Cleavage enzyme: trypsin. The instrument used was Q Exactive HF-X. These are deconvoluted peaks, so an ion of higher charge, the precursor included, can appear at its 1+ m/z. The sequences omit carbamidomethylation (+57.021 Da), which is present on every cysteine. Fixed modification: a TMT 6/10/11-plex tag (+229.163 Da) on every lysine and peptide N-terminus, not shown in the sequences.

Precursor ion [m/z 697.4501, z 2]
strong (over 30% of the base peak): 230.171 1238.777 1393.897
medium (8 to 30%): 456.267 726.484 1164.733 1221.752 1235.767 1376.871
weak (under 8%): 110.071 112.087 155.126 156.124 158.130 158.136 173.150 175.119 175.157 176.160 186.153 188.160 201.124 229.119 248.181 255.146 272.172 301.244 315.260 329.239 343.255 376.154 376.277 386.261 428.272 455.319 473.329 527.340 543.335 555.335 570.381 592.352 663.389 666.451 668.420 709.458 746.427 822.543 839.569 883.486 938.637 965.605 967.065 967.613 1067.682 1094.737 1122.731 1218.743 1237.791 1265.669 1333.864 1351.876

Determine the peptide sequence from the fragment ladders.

The precursor at m/z 697.4501, charge 2+, has a neutral mass of 1392.886 Da.

Starting from water plus a proton (19.018), the y series reads from the C-terminus:
y1 175.119: +156.101 = R
y2 272.172: +97.053 = P
y4 726.484: +454.312 = tentatively K(+229.16) + P, order unknown
y5 839.569: +113.085 = L/I
y6 938.637: +99.068 = V
y7 1067.682: +129.045 = E
From the final y ion to the whole peptide (MH+): 326.21 = P with the terminal +229.16

Stepping through the b ions from the N-terminus, beginning from a proton (1.007):
b2 456.267: +455.260 = tentatively E + P, after taking off the terminal +229.16, order unknown
b3 555.335: +99.068 = V
b4 668.420: +113.085 = L/I
b6 1122.731: +454.311 = tentatively K(+229.16) + P, order unknown
Delta mass, final b ion to full peptide (MH+ minus water): 253.15 = tentatively P + R, order unknown

These steps get as far as PEVL[gap 454.311]PR, leaving the gaps open. I and L are not distinguished.

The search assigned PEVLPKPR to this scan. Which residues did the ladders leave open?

PK[TMT6plex] weighs 454.311, for the gap of 454.311.
Its calculated mass is 1392.886 Da, and the precursor gives 1392.886.

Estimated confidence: 0.99
Peaks accounted for: 175.12 = y1 | 272.17 = y2 | 726.48 = y4 | 839.57 = y5 | 938.64 = y6 | 1067.68 = y7 | 456.27 = b2 | 555.34 = b3 | 668.42 = b4 | 1122.73 = b6 | 255.15 = y2-NH3 | 709.46 = y4-NH3 | 822.54 = y5-NH3 | 428.27 = a2 | 527.34 = a3 | 1094.74 = a6 | 1393.90 = precursor | 112.09 = imm(R-NH3) | 230.17 = intact tag